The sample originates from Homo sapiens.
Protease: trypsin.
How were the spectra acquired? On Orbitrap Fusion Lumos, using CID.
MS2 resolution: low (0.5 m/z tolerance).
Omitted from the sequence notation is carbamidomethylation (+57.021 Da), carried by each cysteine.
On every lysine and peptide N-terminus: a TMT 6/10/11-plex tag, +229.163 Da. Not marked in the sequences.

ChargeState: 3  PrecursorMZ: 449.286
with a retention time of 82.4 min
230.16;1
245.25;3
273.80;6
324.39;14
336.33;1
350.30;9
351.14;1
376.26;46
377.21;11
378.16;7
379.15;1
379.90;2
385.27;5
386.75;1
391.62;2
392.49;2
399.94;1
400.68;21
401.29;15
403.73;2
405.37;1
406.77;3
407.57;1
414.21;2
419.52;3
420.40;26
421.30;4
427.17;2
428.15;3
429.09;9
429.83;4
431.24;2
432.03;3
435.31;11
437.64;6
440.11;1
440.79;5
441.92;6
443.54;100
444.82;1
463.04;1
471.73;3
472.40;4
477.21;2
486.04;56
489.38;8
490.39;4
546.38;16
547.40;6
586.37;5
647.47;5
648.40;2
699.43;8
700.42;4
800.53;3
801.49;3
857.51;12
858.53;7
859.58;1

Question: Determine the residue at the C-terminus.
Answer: Lysine, K.

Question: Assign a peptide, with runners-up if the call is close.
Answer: INELTGIK (99%)

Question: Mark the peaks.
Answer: 245.25 [y2++], 273.80 [y3++], 324.39 [y4++], 350.30 [b4++], 376.26 [y1+], 377.21 [y1+ 13C], 400.68 [b5++], 420.40 [b6-H2O++], 429.09 [b6++], 443.54 [precursor-H2O+++], 472.40 [y2-NH3+], 486.04 [b7++], 489.38 [y2+], 546.38 [y3+], 547.40 [y3+ 13C], 586.37 [b3+], 647.47 [y4+], 648.40 [y4+ 13C], 699.43 [b4+], 700.42 [b4+ 13C], 800.53 [b5+], 857.51 [b6+], 858.53 [b6+ 13C]

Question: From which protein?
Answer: 26S proteasome regulatory subunit 7 (PSMC2, P35998), residues 59 to 66.